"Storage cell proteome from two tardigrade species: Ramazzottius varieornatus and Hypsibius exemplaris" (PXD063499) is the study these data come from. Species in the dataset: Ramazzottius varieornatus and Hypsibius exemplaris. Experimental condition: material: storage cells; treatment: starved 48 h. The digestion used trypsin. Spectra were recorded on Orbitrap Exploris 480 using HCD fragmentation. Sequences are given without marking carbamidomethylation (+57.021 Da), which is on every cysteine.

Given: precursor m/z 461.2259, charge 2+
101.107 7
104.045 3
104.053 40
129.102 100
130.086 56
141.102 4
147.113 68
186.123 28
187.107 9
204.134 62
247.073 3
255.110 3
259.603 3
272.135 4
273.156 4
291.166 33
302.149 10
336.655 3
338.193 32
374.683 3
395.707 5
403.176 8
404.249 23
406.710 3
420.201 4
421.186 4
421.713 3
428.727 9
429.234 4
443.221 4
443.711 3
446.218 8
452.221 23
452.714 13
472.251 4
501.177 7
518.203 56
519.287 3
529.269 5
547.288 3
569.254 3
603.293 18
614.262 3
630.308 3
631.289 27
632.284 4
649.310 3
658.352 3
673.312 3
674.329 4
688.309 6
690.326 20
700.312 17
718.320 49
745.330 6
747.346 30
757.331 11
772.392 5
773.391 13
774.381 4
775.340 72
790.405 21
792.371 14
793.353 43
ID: MDRDLSGK
Estimated confidence: 0.99
Could also be: nothing close
Mods: none
Molecular formula: C36H64N12O14S
Theoretical neutral mass: 920.4386 Da
Precursor mass error: -1.4 ppm
Share of listed intensity explained: 82%
Bonds covered: 7 of 7
From protein: Vitellogenin domain-containing protein (RvY_01091-1, A0A1D1UL60)
Protein's organism: Ramazzottius varieornatus
Neutral mass: 920.437 Da
Annotation: 101.107 -> imm K; 104.053 -> imm M; 129.102 -> y1-H2O; 130.086 -> y1-NH3; 147.113 -> y1; 186.123 -> y2-H2O; 187.107 -> y2-NH3; 204.134 -> y2; 247.073 -> b2; 259.603 -> b4++; 272.135 -> DR internal; 273.156 -> y3-H2O; 291.166 -> y3; 338.193 -> y6++; 395.707 -> y7++; 403.176 -> b3; 404.249 -> y4; 452.221 -> parent-H2O++; 452.714 -> parent-NH3++; 472.251 -> RDLS internal; 501.177 -> b4-NH3; 518.203 -> b4; 603.293 -> a5; 614.262 -> b5-NH3; 631.289 -> b5; 658.352 -> y6-NH3; 690.326 -> a6; 700.312 -> b6-H2O; 718.320 -> b6; 747.346 -> a7; 757.331 -> b7-H2O; 772.392 -> y7-H2O; 775.340 -> b7; 790.405 -> y7